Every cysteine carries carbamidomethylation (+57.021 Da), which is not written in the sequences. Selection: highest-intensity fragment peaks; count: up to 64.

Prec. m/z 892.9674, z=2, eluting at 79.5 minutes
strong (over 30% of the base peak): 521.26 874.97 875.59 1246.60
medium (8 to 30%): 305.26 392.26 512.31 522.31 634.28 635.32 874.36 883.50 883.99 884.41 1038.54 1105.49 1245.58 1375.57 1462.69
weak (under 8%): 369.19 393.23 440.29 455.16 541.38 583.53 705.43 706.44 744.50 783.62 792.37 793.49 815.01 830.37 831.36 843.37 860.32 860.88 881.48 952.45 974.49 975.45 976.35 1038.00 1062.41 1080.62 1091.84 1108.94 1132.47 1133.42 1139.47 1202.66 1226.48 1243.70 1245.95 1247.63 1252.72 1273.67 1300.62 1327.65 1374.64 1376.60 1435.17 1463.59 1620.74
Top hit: VLDYTLQQQLAPHMK
Confidence in the match: probable
Other possibilities: none
Modifications: none
Molecular formula: C80H129N21O23S
Bonds covered: 4 of 14
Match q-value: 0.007
Protein match: inositol-3-phosphate synthase (AB1Y20_023734, A0AB34JEP3)
Observed mass: 1783.920 Da
Identified fragments:
883.99,precursor-H2O++
512.31,y4
1245.58,a11
1620.74,b14-H2O
1273.67,b11
705.43,b6
1202.66,b10
952.45,y8
1080.62,y9

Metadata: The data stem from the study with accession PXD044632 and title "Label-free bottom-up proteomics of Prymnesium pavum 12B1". Sampled organism(s): Prymnesium parvum. Sample conditions: strain: 12B1; material: lyophilized cell pellet; extract: tryptic peptides (urea/SDS lysate). The peptides come from proteins digested with trypsin. The spectra come from Orbitrap Fusion, and fragmentation was by CID. Fragment masses are of low resolution, good to about 0.5 m/z.